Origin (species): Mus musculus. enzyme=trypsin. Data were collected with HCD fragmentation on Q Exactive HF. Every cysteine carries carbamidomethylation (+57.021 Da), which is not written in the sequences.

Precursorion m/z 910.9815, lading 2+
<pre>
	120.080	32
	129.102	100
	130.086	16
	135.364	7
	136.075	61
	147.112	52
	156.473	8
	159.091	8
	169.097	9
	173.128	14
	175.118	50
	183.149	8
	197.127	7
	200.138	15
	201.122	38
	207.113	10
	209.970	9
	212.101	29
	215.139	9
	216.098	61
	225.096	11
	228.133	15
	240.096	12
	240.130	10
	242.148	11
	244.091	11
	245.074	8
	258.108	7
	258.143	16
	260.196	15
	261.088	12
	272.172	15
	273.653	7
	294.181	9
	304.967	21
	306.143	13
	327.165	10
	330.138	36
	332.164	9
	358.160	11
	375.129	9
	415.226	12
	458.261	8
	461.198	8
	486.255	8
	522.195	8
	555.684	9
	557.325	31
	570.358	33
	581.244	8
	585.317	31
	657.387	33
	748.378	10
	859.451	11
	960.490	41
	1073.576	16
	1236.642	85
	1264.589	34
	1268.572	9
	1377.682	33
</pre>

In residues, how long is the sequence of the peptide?
16 residues.

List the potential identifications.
{"KEDLVYLTSDSPNVLK": 0.99}

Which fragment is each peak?
129.102 [y1-H2O]; 130.086 [y1-NH3]; 136.075 [imm(Y)]; 147.112 [y1]; 240.130 [b2-H2O]; 258.143 [b2]; 260.196 [y2]; 358.160 [int. EDL]; 458.261 [a4]; 486.255 [b4]; 557.325 [a5]; 570.358 [y5]; 585.317 [b5]; 657.387 [y6]; 748.378 [b6]; 859.451 [y8]; 960.490 [y9]; 1073.576 [y10]; 1236.642 [y11]